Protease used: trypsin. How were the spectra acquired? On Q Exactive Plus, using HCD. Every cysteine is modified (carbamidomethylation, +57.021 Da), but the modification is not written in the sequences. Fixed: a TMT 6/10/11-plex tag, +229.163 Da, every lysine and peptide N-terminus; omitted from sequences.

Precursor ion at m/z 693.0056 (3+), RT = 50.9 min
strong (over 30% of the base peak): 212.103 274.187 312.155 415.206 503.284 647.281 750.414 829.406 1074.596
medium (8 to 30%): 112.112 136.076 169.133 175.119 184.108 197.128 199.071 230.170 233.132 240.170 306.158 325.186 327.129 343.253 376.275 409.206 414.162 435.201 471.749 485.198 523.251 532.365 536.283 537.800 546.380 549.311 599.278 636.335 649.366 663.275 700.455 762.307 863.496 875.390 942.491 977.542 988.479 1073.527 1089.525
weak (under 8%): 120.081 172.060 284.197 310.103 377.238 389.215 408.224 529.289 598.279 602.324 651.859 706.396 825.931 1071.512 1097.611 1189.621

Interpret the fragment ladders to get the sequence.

Precursor m/z 693.0056, charge 3+, neutral mass 2075.995 Da.

y ladder (C-terminus first), start = water + proton (19.018):
y1 175.119: +156.101 = R
y2 306.158: +131.039 = M
y3 435.201: +129.043 = E
y5 647.281: +212.080 = possibly D + P
y6 762.307: +115.026 = D
y7 875.390: +113.083 = L/I
y8 988.479: +113.089 = L/I
The last y ion falls 1088.52 short of MH+, which corresponds to an unresolved gap

b ions, from the N-terminus, starting at a proton (1.007):
b1 343.253: +342.246 = L/I with the terminal +229.16
b2 503.284: +160.031 = C(+57.02)
b ion 829.406: +326.122 = perhaps Y + Y
b ion 942.491: +113.085 = L/I
b ion 1089.525: +147.034 = M(+15.99)

That gives LC{326.122}LM[Oxidation]LLD{212.080}EMR; these steps do not settle the rest. I and L are not distinguished.

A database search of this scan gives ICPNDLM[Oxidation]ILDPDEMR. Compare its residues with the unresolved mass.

PND weighs 326.123, for the gap of 326.122.
PD weighs 212.080, for the gap of 212.080.
The peptide's calculated mass is 2075.989 Da.

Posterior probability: 0.99
Marked peaks:
m/z 175.119: y1
m/z 230.170: cleaved tag
m/z 306.158: y2
m/z 327.129: internal PND
m/z 343.253: b1
m/z 435.201: y3
m/z 503.284: b2
m/z 647.281: y5
m/z 762.307: y6
m/z 829.406: b5
m/z 875.390: y7
m/z 942.491: b6
m/z 988.479: y8
m/z 1071.512: b7-H2O
m/z 1089.525: b7